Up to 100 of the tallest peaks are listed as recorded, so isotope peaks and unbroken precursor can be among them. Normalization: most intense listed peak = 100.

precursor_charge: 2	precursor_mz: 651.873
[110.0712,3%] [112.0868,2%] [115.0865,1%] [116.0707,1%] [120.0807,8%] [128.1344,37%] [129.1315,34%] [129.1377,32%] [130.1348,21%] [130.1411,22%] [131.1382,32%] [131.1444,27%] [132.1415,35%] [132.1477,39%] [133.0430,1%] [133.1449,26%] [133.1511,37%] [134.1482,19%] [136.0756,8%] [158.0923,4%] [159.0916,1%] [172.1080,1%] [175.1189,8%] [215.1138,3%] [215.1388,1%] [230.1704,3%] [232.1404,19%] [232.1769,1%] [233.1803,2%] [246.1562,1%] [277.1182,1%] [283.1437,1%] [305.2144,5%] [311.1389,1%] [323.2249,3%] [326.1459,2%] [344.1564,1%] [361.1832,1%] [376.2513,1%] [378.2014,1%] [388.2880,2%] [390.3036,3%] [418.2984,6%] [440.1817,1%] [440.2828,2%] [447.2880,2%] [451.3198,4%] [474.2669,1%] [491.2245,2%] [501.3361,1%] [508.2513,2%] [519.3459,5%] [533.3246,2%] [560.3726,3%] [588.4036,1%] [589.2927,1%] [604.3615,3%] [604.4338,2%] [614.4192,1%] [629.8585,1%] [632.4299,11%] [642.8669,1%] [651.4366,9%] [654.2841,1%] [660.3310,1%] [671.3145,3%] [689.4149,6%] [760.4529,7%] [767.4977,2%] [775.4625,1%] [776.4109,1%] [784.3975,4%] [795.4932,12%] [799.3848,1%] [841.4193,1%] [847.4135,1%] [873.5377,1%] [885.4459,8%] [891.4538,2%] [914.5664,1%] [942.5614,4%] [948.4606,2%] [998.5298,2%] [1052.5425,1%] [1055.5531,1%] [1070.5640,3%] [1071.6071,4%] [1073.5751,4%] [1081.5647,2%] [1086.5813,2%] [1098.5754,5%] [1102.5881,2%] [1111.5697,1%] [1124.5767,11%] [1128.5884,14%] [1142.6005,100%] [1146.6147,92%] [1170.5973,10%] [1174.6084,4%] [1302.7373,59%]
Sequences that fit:
#1 (tmtpro)-LTLYFEGR (0.99)
Modified residues: a TMTpro tag on the N-terminus
Elemental formula: C55[13C]7H96N12[15N]2O16
Calculated monoisotopic mass: 1301.7304 Da
Matched intensity: 62%
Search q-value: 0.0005
Protein match: Protein-glutamine gamma-glutamyltransferase 2 (Tgm2, Q9WVJ6)
Organism: Rattus norvegicus
Order taken from the database: none
Ions assigned: 112.0868 (immonium R-NH3) | 120.0807 (immonium F) | 128.1344 (reporter ion) | 129.1315 (reporter ion) | 129.1377 (reporter ion) | 130.1348 (reporter ion) | 130.1411 (reporter ion) | 131.1382 (reporter ion) | 131.1444 (reporter ion) | 132.1415 (reporter ion) | 132.1477 (reporter ion) | 133.1449 (reporter ion) | 133.1511 (reporter ion) | 134.1482 (reporter ion) | 136.0756 (immonium Y) | 158.0923 (y1-NH3) | 175.1189 (y1) | 215.1138 (y2-NH3) | 232.1404 (y2) | 305.2144 (intact tag) | 344.1564 (y3-NH3) | 361.1832 (y3) | 378.2014 (int(TLY)) | 390.3036 (a1) | 418.2984 (b1) | 440.1817 (int(YFE)) | 491.2245 (y4-NH3) | 501.3361 (b2-H2O) | 508.2513 (y4) | 519.3459 (b2) | 604.4338 (a3) | 614.4192 (b3-H2O) | 632.4299 (b3) | 642.8669 (p-H2O 2+) | 654.2841 (y5-NH3) | 671.3145 (y5) | 767.4977 (a4) | 784.3975 (y6) | 795.4932 (b4) | 885.4459 (y7) | 914.5664 (a5) | 942.5614 (b5) | 1071.6071 (b6) | 1302.7373 (p)

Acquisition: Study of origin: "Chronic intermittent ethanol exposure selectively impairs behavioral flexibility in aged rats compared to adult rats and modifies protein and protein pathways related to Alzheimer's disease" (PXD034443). The biological material was derived from Rattus norvegicus. Sample details: material: hippocampus; time: aged (70 weeks old at start); tmt mix: ethanol gavage and water gavage rats; fraction: 13. Proteins were digested with trypsin. What were the spectra measured on? Q Exactive HF.